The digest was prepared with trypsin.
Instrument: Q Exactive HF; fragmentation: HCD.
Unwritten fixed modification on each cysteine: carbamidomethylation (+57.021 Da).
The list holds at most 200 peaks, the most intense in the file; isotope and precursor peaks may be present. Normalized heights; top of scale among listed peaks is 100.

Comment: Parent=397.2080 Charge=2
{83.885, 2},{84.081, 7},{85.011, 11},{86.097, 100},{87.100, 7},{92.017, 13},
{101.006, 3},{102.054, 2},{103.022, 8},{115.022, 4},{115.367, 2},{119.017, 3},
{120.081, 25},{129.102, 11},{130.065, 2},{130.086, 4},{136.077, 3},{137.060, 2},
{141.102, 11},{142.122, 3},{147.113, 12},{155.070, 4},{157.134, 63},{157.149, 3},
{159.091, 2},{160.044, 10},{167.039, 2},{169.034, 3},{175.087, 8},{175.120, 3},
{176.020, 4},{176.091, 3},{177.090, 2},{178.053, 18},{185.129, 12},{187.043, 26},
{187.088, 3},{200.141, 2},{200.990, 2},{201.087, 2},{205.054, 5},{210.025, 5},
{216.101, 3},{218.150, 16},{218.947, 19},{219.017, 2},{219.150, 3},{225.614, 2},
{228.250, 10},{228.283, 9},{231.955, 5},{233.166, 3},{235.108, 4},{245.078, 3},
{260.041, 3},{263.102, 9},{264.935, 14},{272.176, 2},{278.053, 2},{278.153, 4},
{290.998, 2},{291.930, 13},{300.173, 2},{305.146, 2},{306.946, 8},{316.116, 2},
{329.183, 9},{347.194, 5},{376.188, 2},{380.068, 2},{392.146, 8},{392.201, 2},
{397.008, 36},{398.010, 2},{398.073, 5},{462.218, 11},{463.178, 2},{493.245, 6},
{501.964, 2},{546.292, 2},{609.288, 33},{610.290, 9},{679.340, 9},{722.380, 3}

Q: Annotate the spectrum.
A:
* 147.113 = y_1
* 218.150 = y_2
* 347.194 = y_3
* 462.218 = y_4
* 609.288 = y_5
* 305.146 = y_5++
* 722.380 = y_6
* 185.129 = b_2
* 129.102 = y_1-H2O
* 130.086 = y_1-NH3
* 200.141 = y_2-H2O
* 329.183 = y_3-H2O
* 157.134 = a_2
* 201.087 = int(EA)
* 235.108 = int(FD-CO)
* 245.078 = int(DE)
* 263.102 = int(FD)
* 316.116 = int(DEA)
* 376.188 = int(LFD)
* 392.146 = int(FDE)
* 84.081 = imm(K-NH3)
* 86.097 = imm(L/I)
* 102.054 = imm(E)
* 120.081 = imm(F)
* 87.100 = imm(L/I) isotope
* 610.290 = y_5 isotope

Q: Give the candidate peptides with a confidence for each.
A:
#1 ALFDEAK [99%]

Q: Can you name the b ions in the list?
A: b2.

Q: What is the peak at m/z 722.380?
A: m/z 722.380 is labelled y_6, which refers to the last 6 residues (LFDEAK), charge 1+.

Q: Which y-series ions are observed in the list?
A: y1, y2, y3, y4, y5 and y6.

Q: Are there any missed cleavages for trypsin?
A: No missed sites.